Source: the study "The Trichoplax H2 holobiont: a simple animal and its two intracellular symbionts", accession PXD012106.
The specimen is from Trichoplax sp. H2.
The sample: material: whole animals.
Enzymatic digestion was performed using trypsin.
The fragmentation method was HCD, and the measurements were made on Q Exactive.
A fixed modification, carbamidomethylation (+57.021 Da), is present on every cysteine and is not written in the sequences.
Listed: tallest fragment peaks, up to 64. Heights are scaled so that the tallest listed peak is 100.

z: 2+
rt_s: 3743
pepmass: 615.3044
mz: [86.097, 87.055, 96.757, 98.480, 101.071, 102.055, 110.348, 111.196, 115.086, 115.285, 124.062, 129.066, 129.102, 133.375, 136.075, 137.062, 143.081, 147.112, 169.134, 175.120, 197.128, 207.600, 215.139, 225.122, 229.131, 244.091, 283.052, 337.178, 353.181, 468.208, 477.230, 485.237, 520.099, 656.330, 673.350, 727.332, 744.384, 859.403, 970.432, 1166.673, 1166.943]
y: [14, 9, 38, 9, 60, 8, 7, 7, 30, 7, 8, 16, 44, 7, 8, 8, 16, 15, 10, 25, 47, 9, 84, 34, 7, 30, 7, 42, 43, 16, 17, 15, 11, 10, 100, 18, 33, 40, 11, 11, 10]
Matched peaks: [(147.112, "y1"), (477.230, "y4"), (673.350, "y6"), (337.178, "y6(2+)"), (744.384, "y7"), (859.403, "y8"), (129.102, "y1-H2O"), (656.330, "y6-NH3"), (970.432, "y9-NH3"), (485.237, "y9-H2O(2+)"), (225.122, "b2-H2O"), (353.181, "b3-H2O"), (468.208, "b4-H2O"), (102.055, "a1"), (215.139, "a2"), (169.134, "int PV-CO"), (197.128, "int PV"), (244.091, "int QD"), (86.097, "immonium L/I"), (87.055, "immonium N"), (101.071, "immonium Q")]
Proposed sequence: EIQDAPVDNTK
Certainty: 0.99
Alternatives: n/a
Elemental formula: C51H84N14O21
Calculated mass: 1228.5935 Da
Explained intensity: 72%
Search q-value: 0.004
Neutral mass: 1228.594 Da
Residues whose order the peaks leave open: E1-Q3, P6-V7, D8-T10